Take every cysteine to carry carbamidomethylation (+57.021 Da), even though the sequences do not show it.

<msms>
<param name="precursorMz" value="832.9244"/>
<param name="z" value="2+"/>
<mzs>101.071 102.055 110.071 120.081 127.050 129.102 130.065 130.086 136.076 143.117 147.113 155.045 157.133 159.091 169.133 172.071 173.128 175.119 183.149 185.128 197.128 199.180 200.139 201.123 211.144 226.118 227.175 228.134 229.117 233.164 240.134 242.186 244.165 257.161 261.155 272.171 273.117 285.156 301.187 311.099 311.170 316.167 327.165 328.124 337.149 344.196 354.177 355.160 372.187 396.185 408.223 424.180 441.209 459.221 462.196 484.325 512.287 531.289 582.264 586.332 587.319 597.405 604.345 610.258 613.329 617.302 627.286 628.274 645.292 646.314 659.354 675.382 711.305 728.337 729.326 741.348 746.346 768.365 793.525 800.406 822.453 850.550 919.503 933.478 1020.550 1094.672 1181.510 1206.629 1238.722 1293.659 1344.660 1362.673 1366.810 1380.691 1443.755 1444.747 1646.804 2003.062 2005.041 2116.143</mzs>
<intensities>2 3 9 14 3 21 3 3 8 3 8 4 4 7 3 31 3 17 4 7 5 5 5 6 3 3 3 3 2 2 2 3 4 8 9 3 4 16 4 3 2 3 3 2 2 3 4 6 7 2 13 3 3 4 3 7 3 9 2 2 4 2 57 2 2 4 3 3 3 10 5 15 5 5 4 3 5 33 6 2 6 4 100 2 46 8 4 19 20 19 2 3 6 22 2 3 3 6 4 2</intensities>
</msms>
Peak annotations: 919.503 -> y8, 604.345 -> y5, 1020.550 -> y9, 172.071 -> b2, 1380.691 -> y12, 129.102 -> y1-18, 1206.629 -> y10, 1293.659 -> y11, 285.156 -> b3, 675.382 -> y6, 120.081 -> Imm-F, 408.223 -> y3, 261.155 -> y2, 147.113 -> y1, 257.161 -> a3, 372.187 -> b4, 159.091 -> Imm-W, 201.123 -> internal IS, 355.160 -> b4-17, 822.453 -> y7, 200.139 -> internal NI-28, 746.346 -> b7, 197.128 -> internal PV, 728.337 -> b7-18, 659.354 -> internal PFAPVF, 729.326 -> b7-17, 155.045 -> b2-17, 459.221 -> b5, 617.302 -> a6, 354.177 -> b4-18, 587.319 -> y5-17, 173.128 -> internal IS-28, 512.287 -> internal PFAPV, 169.133 -> internal PV-28, 441.209 -> b5-18, 344.196 -> internal PVF, 628.274 -> b6-17, 130.086 -> y1-17, 228.134 -> internal NI, 316.167 -> internal PFA, 645.292 -> b6, 627.286 -> b6-18, 1362.673 -> y12-18, 462.196 -> internal SSWT
Sequences that fit:
- GNISSWTPFAPVFNK - almost certain
Modified residues: none
Chemical formula: C79H113N19O21
Calculated mass: 1663.8358 Da
Intensity explained: 66%
Backbone bonds with an ion: 12 of 14
Precursor neutral mass: 1663.834 Da

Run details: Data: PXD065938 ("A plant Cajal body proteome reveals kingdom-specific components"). The sample originates from Nicotiana benthamiana. The sample: material: leaf nuclear fractions and isolated Cajal bodies; extract: fluorescence-activated sorted nuclei and particles, crosslink reversed; method: label-free, Orbitrap Exploris 480, top20 HCD; pooled peak list. Cleaved with trypsin. Note that fragments of known charge are reported as if singly charged.